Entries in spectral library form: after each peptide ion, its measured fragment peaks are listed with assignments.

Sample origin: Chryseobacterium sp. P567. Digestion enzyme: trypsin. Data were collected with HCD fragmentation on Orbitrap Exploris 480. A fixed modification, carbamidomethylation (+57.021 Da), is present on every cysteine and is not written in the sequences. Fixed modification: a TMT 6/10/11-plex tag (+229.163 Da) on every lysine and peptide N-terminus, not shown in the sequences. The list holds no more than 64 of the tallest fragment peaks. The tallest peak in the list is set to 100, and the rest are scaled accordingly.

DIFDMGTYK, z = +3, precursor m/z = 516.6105
720.376   100 <b4>;
376.276   55 <y1>;
539.339   39 <y2>;
458.281   34 <b2>;
120.081   30 <imm. F>;
679.397   29 <y4-18>;
136.076   22 <imm. Y>;
345.197   19 <b1>;
605.349   18 <b3>;
340.202   15 <y4-18^2>;
230.170   13 <cleaved tag>;
697.408   12 <y4>;
202.078   11;
908.438   10 <b6>;
430.286   9 <a2>;
640.387   8 <y3>;
851.416   7 <b5>;
283.181   7;
810.437   6 <y5-18>;
237.123   5;
276.134   5;
263.102   5 <int FD>;
622.375   4 <y3-18>;
745.409   4;
270.173   4 <y2^2>;
719.375   3;
113.071   3;
577.355   3 <a3>;
648.390   3;
991.475   3 <b7-18>;
159.077   3 <int GT>;
202.087   3;
219.080   2;
925.466   2 <y6-18>;
820.435   2;
219.113   2;
375.273   2;
215.647   2;
618.346   2;
175.119   2;
565.313   2;
162.091   2;
563.777   2;
823.424   2 <a5>;
141.066   2 <int GT-18>;
273.213   2;
171.077   1;
890.427   1 <b6-18>;
119.049   1;
457.279   1;
554.769   1;
359.250   1 <y1-17>;
965.459   1;
538.336   1;
1009.491   1 <b7>;
907.447   1;
678.396   1;
191.118   1
Conf.: very high, 99%

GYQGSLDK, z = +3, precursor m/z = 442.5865
110.071   100;
376.276   79 <y1>;
230.170   70 <cleaved tag>;
248.181   66;
491.303   61 <y2>;
561.356   57;
532.793   53;
532.292   34;
355.531   31;
546.790   28;
450.255   26 <b2>;
202.078   25;
467.281   25;
464.264   25;
355.197   22;
463.762   21;
584.903   21;
477.760   20;
635.335   19 <b4>;
546.290   15;
604.386   15 <y3>;
136.076   15 <imm. Y>;
329.238   15;
504.334   15;
578.313   13 <b3>;
290.195   13;
722.366   11 <b5>;
694.371   11 <a5>;
422.260   11 <a2>;
544.329   10;
704.356   10 <b5-18>;
584.403   10;
343.254   10;
487.307   9;
340.855   9;
175.119   9;
674.439   8;
287.192   7 <b1>;
433.298   7;
120.081   7;
469.255   6;
173.129   6;
455.743   5;
384.225   5;
395.226   5;
510.779   5;
169.061   5;
289.661   5;
618.309   5 <b4-17>;
705.347   5 <b5-17>;
907.451   5;
111.055   5;
457.296   5;
510.278   5;
413.241   5;
301.244   5;
175.156   4;
691.419   4 <y4>;
386.715   4;
427.236   4;
489.358   4;
550.321   4 <a3>;
468.759   4;
428.318   4
Conf.: very high, 99%

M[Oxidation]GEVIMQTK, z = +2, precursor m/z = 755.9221
723.922   100 <precursor-64^2>;
230.170   10 <cleaved tag>;
1291.721   8;
1290.713   6;
202.077   6;
736.422   6 <y4>;
376.275   5 <y1>;
711.422   4 <b5-64>;
849.504   4 <y5>;
499.271   4 <b3-64>;
598.339   4 <b4-64>;
1134.639   4 <y8>;
477.323   4 <y2>;
1289.713   4;
605.381   3 <y3>;
680.905   3;
842.462   3 <b6-64>;
948.574   3 <y6>;
1217.678   2;
748.409   2;
970.520   2 <b7-64>;
714.917   2;
723.859   2;
1288.715   2;
563.269   2 <b3>;
679.906   1;
1356.719   1;
313.207   1;
775.423   1 <b5>;
136.076   1;
662.336   1 <b4>;
1355.725   1;
377.205   1 <b1>;
1089.580   1;
701.909   1;
285.213   1;
1071.572   1 <b8-64>;
175.119   1;
1354.714   1
Conf.: very high, 99%

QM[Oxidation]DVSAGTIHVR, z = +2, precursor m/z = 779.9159
747.914   100 <precursor-64^2>;
202.078   41;
230.170   12 <cleaved tag>;
739.401   10;
939.537   8 <y9>;
200.055   7;
175.119   7 <y1>;
556.293   7 <b3-64>;
796.457   6;
796.121   6;
1137.600   6 <y11-64>;
358.229   6 <b1>;
1338.696   6;
330.234   6 <a1>;
1340.708   6;
1337.704   6;
110.071   5 <imm. H>;
796.789   5;
705.387   5;
218.066   5;
473.328   4;
611.326   4;
772.399   4;
738.909   4;
1336.687   3;
1054.557   3 <y10>;
502.282   3;
1164.735   3;
158.045   2;
971.507   2;
840.464   2 <y8>;
620.292   2 <b3>;
394.220   2 <y3-17>;
1084.586   2 <b9-64>;
753.437   2 <y7>;
1265.657   2;
155.034   2;
1403.700   2;
725.909   2;
274.187   2 <y2>;
1115.117   2;
1148.584   2 <b9>;
411.246   2 <y3>;
957.524   2;
1194.173   2;
1035.498   2 <b8>;
1212.675   2;
500.161   1;
173.150   1;
771.399   1 <precursor-17^2>;
1320.685   1;
813.427   1 <b6-64>;
258.169   1;
441.268   1 <b2-64>;
1109.573   1;
913.494   1;
829.942   1;
544.365   1;
228.916   1;
1337.875   1;
158.092   1 <y1-17>;
416.235   1;
979.701   1;
273.215   1
Conf.: very high, 99%

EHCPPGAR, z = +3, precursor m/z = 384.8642
400.231   100 <y4>;
133.043   94 <imm. C(cam)>;
496.272   87 <b2>;
497.282   85 <y5>;
359.213   69 <b1>;
234.642   51;
110.071   38 <imm. H>;
468.277   32 <a2>;
257.153   32;
314.658   29;
249.145   25 <y5^2>;
248.639   22 <b2^2>;
175.119   21 <y1>;
202.078   21;
383.204   19 <y4-17>;
353.200   17;
628.308   15 <a3>;
331.218   15 <a1>;
283.150   14;
565.294   13;
200.619   13 <y4^2>;
303.178   13 <y3>;
656.302   12 <b3>;
230.170   12 <cleaved tag>;
116.016   12;
480.255   10 <y5-17>;
328.655   10 <b3^2>;
340.198   10;
479.273   9;
437.251   7;
158.092   6 <y1-17>;
226.119   6 <int PGA>;
341.181   5;
243.145   5;
155.082   4 <int PG>;
286.151   4 <y3-17>;
452.283   4;
213.069   3;
112.087   3 <imm. R-17>;
268.140   3;
495.274   3;
323.171   3 <int PPGA>;
225.637   3;
115.087   3;
244.129   3;
116.070   3;
230.096   3;
513.298   3;
382.221   2 <y4-18>;
358.208   2;
155.093   2;
139.087   2;
255.145   2;
247.196   2;
234.140   2;
186.124   2;
229.129   2 <y2-17>;
167.082   2;
640.289   2 <y6-17>;
478.262   2 <b2-18>;
295.176   2;
366.177   2;
241.064   2;
463.230   1
Conf.: very high, 99%